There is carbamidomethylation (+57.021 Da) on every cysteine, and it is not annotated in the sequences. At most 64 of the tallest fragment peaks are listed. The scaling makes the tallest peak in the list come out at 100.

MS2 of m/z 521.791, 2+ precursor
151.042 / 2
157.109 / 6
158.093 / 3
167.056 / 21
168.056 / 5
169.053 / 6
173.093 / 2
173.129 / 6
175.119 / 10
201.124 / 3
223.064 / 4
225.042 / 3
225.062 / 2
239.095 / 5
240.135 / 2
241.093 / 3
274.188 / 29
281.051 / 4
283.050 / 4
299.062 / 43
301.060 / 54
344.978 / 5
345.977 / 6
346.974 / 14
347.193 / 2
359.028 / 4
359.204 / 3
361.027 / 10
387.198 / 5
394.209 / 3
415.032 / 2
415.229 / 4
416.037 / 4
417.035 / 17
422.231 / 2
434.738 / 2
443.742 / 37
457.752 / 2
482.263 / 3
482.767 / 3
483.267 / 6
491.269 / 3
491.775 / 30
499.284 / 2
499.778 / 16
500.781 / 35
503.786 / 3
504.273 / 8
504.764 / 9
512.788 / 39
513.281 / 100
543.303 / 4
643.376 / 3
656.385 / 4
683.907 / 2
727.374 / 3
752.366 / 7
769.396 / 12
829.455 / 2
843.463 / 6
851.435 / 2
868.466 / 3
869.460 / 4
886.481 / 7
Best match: RTERPEVR (95%)
Bond coverage: 5 of 7
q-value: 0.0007
Residues whose order the peaks leave open: T2-E3, P5-E6
Peak assignments:
151.042 / 2 <none>
157.109 / 6 <y1-H2O>
158.093 / 3 <y1-NH3>
167.056 / 21 <none>
168.056 / 5 <none>
169.053 / 6 <none>
173.093 / 2 <none>
173.129 / 6 <none>
175.119 / 10 <y1>
201.124 / 3 <none>
223.064 / 4 <none>
225.042 / 3 <none>
225.062 / 2 <none>
239.095 / 5 <none>
240.135 / 2 <none>
241.093 / 3 <none>
274.188 / 29 <y2>
281.051 / 4 <none>
283.050 / 4 <none>
299.062 / 43 <none>
301.060 / 54 <none>
344.978 / 5 <none>
345.977 / 6 <none>
346.974 / 14 <none>
347.193 / 2 <none>
359.028 / 4 <none>
359.204 / 3 <a3>
361.027 / 10 <none>
387.198 / 5 <b3>
394.209 / 3 <none>
415.032 / 2 <none>
415.229 / 4 <none>
416.037 / 4 <none>
417.035 / 17 <none>
422.231 / 2 <none>
434.738 / 2 <b7²⁺>
443.742 / 37 <y7²⁺>
457.752 / 2 <none>
482.263 / 3 <none>
482.767 / 3 <none>
483.267 / 6 <none>
491.269 / 3 <none>
491.775 / 30 <none>
499.284 / 2 <none>
499.778 / 16 <none>
500.781 / 35 <none>
503.786 / 3 <none>
504.273 / 8 <none>
504.764 / 9 <none>
512.788 / 39 <p-H2O²⁺>
513.281 / 100 <p-NH3²⁺>
543.303 / 4 <b4>
643.376 / 3 <none>
656.385 / 4 <y5>
683.907 / 2 <none>
727.374 / 3 <none>
752.366 / 7 <b6-NH3>
769.396 / 12 <b6>
829.455 / 2 <none>
843.463 / 6 <none>
851.435 / 2 <b7-NH3>
868.466 / 3 <b7>
869.460 / 4 <none>
886.481 / 7 <y7>

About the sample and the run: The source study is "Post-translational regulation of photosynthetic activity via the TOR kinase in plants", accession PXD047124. Organism(s): Nicotiana benthamiana. Agroinfiltrated leaves; biotin-labelled proteins enriched on streptavidin beads, or GFP-fusions immunoprecipitated with anti-GFP nanobody beads; on-bead or S-trap trypsin digestion; C18 nanoLC, Q Exactive Plus positive mode, top-10 DDA. The sample: material: leaf; treatment: AZD-8055 (TOR inhibitor); dose: 10 µM. Proteins were subjected to digestion with trypsin. Fragmentation was done with HCD.